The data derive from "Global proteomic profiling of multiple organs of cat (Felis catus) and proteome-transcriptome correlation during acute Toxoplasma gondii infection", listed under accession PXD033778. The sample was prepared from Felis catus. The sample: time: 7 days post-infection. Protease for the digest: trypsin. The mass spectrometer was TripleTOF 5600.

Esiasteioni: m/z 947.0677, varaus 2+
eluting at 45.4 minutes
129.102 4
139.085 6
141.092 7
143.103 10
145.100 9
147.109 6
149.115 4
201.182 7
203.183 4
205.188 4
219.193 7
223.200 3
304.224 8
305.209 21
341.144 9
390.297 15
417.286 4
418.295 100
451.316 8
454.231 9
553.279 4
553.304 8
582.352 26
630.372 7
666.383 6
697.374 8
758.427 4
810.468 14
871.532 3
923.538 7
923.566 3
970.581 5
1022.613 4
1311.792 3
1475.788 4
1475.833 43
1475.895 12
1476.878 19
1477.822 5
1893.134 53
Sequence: (+304.21)-IPDQLVILDMK(+304.21)
Probability: 0.99
Lower-ranked matches: -
PTMs: an iTRAQ 8-plex tag on the N-terminus and an iTRAQ 8-plex tag on K11
Chemical formula: C72[13C]14H149N19[15N]2O23S
Precursor mass error: -3.1 ppm
Intensity explained: 57%
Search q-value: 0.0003
Protein: GOLD domain-containing protein (TMED10, A0ABI7YFN7)
Residues: 117-127
Organism: Felis catus
Measured neutral mass: 1892.121 Da
Order not shown by the fragments: P2-D3
Peak labels: 305.21 [whole tag], 341.14 [internal-PDQ], 390.30 [a1], 418.30 [b1], 451.32 [y1], 582.35 [y2], 630.37 [b3], 697.37 [y3], 758.43 [b4], 810.47 [y4], 871.53 [b5], 923.57 [y5], 970.58 [b6], 1022.61 [y6], 1311.79 [b9], 1475.83 [y10]